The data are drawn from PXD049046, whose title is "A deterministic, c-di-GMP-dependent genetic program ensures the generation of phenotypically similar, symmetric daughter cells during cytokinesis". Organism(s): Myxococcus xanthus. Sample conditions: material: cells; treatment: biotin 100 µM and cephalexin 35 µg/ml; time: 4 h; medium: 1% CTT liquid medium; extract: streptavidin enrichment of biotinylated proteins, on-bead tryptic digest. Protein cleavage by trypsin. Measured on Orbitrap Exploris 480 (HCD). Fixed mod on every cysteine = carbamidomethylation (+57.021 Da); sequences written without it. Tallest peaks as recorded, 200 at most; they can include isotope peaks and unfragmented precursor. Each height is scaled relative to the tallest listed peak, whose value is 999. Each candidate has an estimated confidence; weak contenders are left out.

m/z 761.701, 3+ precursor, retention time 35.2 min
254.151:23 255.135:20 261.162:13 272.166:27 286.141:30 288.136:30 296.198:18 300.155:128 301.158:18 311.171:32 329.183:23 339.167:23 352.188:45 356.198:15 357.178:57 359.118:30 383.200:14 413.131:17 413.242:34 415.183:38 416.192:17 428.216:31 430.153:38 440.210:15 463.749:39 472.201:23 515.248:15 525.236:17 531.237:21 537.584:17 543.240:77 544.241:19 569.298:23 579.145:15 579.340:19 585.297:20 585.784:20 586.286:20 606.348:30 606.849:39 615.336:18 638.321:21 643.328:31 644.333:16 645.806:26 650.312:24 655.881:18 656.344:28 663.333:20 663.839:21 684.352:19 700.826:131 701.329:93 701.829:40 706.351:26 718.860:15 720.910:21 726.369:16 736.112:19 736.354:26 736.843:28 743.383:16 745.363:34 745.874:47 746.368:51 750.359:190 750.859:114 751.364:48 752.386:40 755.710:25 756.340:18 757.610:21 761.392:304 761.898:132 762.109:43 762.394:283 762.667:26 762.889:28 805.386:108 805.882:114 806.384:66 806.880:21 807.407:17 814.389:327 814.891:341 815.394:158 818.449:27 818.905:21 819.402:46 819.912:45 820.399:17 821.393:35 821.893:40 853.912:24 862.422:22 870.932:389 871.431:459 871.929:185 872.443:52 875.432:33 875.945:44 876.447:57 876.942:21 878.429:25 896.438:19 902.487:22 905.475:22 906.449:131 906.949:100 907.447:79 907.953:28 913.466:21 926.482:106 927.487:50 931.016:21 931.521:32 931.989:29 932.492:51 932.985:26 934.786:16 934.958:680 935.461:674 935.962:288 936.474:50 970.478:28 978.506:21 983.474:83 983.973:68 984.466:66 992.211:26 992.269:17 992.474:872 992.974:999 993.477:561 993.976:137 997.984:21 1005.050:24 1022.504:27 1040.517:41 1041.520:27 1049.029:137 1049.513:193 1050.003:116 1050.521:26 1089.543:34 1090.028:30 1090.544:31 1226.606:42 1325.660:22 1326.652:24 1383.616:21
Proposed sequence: DALDGAIQVTEEDAFEFTRR, almost certain
Calculated monoisotopic mass: 2282.0815 Da | Share of listed intensity explained: 71% | Protein: Cysteine synthase (BHS09_07775, A0AAE6FX75) | Residues: 233-252 | Species: Myxococcus xanthus | Precursor neutral mass: 2282.081 Da
Annotation: 286.141 = int LDG | 300.155 = b(3) | 301.158 = b(3) iso1 | 311.171 = int QVT-H2O | 329.183 = int QVT | 357.178 = int ALDG | 415.183 = b(4) | 463.749 = y(7)++ | 472.201 = b(5) | 515.248 = a(6) | 525.236 = b(6)-H2O | 543.240 = b(6) | 544.241 = b(6) iso1 | 579.340 = y(4) | 585.784 = y(9)++ | 586.286 = y(9)++ iso1 | 638.321 = b(7)-H2O | 650.312 = y(10)++ | 700.826 = y(11)++ | 701.329 = y(11)++ iso1 | 701.829 = y(11)++ iso2 | 750.359 = y(12)++ | 750.859 = y(12)++ iso1 | 751.364 = y(12)++ iso2 | 755.710 = precursor-H2O+++ | 805.386 = y(13)-H2O++ | 805.882 = y(13)-H2O++ iso1 | 806.384 = y(13)-H2O++ iso2 | 806.880 = y(13)-H2O++ iso3 | 814.389 = y(13)++ | 814.891 = y(13)++ iso1 | 815.394 = y(13)++ iso2 | 862.422 = y(14)-NH3++ | 870.932 = y(14)++ | 871.431 = y(14)++ iso1 | 871.929 = y(14)++ iso2 | 906.449 = y(15)++ | 906.949 = y(15)++ iso1 | 907.447 = y(15)++ iso2 | 907.953 = y(15)++ iso3 | 926.482 = y(7) | 927.487 = y(7) iso1 | 934.958 = y(16)++ | 935.461 = y(16)++ iso1 | 935.962 = y(16)++ iso2 | 983.474 = y(17)-H2O++ | 983.973 = y(17)-H2O++ iso1 | 992.474 = y(17)++ | 992.974 = y(17)++ iso1 | 993.477 = y(17)++ iso2 | 993.976 = y(17)++ iso3 | 1040.517 = y(18)-NH3++ | 1049.029 = y(18)++ | 1383.616 = y(11)-NH3